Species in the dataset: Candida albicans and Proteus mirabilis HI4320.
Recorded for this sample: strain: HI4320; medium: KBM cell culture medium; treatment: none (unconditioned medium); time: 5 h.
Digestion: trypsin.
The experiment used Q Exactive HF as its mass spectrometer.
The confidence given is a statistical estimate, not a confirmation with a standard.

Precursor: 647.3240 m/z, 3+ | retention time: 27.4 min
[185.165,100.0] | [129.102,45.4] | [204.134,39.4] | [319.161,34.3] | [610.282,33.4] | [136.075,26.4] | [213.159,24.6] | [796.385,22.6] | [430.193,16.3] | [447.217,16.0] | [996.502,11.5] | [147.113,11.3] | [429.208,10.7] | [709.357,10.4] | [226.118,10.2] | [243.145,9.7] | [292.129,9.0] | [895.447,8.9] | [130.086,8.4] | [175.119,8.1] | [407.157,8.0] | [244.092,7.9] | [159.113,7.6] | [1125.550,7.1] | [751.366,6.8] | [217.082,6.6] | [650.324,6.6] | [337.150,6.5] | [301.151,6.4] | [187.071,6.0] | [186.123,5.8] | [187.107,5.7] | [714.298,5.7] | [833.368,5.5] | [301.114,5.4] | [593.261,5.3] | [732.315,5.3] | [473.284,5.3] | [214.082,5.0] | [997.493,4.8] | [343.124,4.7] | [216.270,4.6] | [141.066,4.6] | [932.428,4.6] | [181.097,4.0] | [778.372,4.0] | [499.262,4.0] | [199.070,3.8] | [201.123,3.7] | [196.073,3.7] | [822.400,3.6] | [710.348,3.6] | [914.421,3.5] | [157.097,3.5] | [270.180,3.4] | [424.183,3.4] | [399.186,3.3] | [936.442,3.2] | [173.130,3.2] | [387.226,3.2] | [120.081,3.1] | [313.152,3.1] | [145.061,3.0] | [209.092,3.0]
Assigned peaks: y1 +K (147.11), y2 +G (204.13), y3 +D (319.16), y4 +Q (447.22), y5 +Y (610.28), y6 +V (709.36), y7 +S (796.39), y8 +V (895.45), y9 +T (996.50), y10 +E (1125.55), b2 +IV (213.16), b3 +G (270.18), y1-18 (129.10), y1-17 (130.09), y2-18 (186.12), y2-17 (187.11), y3-18 (301.15), y4-18 (429.21), y4-17 (430.19), y5-17 (593.26), y7-18 (778.37), a2 (185.17), internal GS (145.06), internal VG (157.10), internal TV-28 (173.13), internal SE-18 (199.07), internal TV (201.12), internal SE (217.08), internal NK (243.15), internal EN (244.09), internal YQ (292.13), internal QDG (301.11), internal TVSV (387.23), internal YQD (407.16), imm Y (136.08)
Best candidate: IVGSSENKETVSVYQDGK (firm)
Modifications: none | Calculated mass: 1938.9535 Da | Bonds covered: 12 of 17 | Protein match: LPS-assembly lipoprotein LptE (rlpB, B4EV13) | Residues: 75-92 | Observed mass: 1938.950 Da | Order not shown by the fragments: I1-V2, S4-K8